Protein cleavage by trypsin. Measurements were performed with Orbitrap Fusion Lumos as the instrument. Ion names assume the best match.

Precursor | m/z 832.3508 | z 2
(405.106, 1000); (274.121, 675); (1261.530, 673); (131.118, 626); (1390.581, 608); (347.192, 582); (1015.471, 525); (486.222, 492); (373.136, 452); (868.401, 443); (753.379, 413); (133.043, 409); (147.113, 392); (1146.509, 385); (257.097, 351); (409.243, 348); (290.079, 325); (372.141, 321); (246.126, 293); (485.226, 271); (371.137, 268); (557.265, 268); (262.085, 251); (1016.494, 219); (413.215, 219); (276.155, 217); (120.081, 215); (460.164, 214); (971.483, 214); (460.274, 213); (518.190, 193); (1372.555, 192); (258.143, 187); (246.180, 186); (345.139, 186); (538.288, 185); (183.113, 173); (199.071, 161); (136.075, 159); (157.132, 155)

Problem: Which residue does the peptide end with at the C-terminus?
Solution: K = lysine.

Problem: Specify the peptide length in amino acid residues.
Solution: 13 residues long.

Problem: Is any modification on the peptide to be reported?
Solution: Yes. The peptide carries the following: carbamidomethylation on C2.

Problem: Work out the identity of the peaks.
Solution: 405.11 = internal C[+57.0215]ED, 274.12 = b2, 1261.53 = y10, 1390.58 = y11, 1015.47 = y8, 868.40 = y7, 753.38 = y6, 133.04 = Imm-C(cam), 147.11 = y1, 1146.51 = y9, 409.24 = y3, 290.08 = internal C[+57.0215]E, 246.13 = a2, 262.09 = internal C[+57.0215]E-CO, 120.08 = Imm-F, 460.16 = internal DSQE, 518.19 = b4, 246.18 = y2, 345.14 = internal SQE, 538.29 = y4, 136.08 = Imm-Y

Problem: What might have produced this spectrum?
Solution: IC[+57.0215]EDMFDSQEYVK
How sure: 99%